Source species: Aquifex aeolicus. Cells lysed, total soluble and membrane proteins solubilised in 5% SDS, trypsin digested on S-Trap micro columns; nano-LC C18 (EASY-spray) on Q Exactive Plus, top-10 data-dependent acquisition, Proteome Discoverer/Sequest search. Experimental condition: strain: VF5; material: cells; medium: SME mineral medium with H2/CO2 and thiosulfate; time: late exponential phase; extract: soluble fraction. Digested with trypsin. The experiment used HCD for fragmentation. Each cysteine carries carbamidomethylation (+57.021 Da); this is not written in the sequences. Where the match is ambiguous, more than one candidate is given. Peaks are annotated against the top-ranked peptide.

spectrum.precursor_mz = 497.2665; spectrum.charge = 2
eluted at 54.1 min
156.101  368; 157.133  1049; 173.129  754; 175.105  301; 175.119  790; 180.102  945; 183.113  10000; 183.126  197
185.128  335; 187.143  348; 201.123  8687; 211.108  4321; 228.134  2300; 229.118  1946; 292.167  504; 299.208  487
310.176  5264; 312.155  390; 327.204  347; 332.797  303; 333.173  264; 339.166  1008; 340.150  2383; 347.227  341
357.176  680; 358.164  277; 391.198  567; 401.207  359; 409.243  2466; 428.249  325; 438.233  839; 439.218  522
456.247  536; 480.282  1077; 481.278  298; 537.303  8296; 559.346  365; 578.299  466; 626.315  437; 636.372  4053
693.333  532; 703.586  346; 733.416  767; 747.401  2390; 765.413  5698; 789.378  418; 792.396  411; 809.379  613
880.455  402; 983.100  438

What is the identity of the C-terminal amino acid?
Residue: lysine (K).

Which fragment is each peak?
201.123 a2, 211.108 b2-18, 228.134 int VGA, 229.118 b2, 292.167 y2-18, 310.176 y2, 327.204 int VGAV, 340.150 b3-18, 357.176 int EVGA, 358.164 b3, 391.198 int GAVY, 409.243 y3, 439.218 b4-18, 480.282 y4, 537.303 y5, 636.372 y6, 747.401 y7-18, 765.413 y7

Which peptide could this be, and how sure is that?
EVEVGAVYK (99%)

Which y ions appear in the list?
y2, y3, y4, y5, y6 and y7.

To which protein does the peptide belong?
Polyribonucleotide nucleotidyltransferase (pnp, O66593), residues 619 to 627.

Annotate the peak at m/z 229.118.
m/z 229.118, ion b2, the first 2 residues (EV), charge 1+.